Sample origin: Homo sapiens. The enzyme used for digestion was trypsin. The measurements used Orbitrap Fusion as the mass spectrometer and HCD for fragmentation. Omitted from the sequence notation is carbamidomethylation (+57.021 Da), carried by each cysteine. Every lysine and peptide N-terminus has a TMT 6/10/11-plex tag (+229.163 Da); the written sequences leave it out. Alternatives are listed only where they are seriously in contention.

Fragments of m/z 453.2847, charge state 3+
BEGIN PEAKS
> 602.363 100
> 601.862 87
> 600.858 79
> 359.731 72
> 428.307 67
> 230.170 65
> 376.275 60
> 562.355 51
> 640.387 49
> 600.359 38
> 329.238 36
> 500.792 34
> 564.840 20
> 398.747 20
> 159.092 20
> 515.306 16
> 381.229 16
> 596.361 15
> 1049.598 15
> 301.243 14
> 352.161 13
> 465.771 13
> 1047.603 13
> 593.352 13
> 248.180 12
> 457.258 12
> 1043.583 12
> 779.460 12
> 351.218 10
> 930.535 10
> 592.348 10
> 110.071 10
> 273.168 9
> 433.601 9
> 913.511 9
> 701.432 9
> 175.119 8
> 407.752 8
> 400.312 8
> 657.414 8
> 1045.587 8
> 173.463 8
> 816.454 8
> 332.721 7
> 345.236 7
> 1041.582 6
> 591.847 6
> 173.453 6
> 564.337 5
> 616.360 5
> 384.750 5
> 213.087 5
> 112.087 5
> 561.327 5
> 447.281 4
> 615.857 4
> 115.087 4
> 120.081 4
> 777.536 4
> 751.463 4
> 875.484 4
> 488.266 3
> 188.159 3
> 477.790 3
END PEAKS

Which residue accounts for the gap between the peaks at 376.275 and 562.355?
A residue mass of 186.079, that of tryptophan (W), matches the observed gap of 186.080.

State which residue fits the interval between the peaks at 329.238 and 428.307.
The difference is 99.069, which corresponds to valine (V), residue mass 99.068.

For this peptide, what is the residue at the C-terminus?
The residue is lysine (K).

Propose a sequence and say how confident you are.
  VVPDRWK, probability 0.99

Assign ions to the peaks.
112.087 is Imm-R-17, 159.092 is Imm-W, 213.087 is internal PD, 230.170 is cleaved tag, 273.168 is y2-17^2, 301.243 is a1, 329.238 is b1, 351.218 is y3-17^2, 359.731 is y3^2, 376.275 is y1, 398.747 is b5^2, 400.312 is a2, 428.307 is b2, 447.281 is precursor-18^3, 457.258 is y5-17^2, 465.771 is y5^2, 515.306 is y6^2, 562.355 is y2, 640.387 is b4, 701.432 is y3-17, 779.460 is b5-17, 816.454 is y4-17, 913.511 is y5-17, 930.535 is y5

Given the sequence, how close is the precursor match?
From the calculated m/z, 453.2834, an error of +2.9 ppm follows.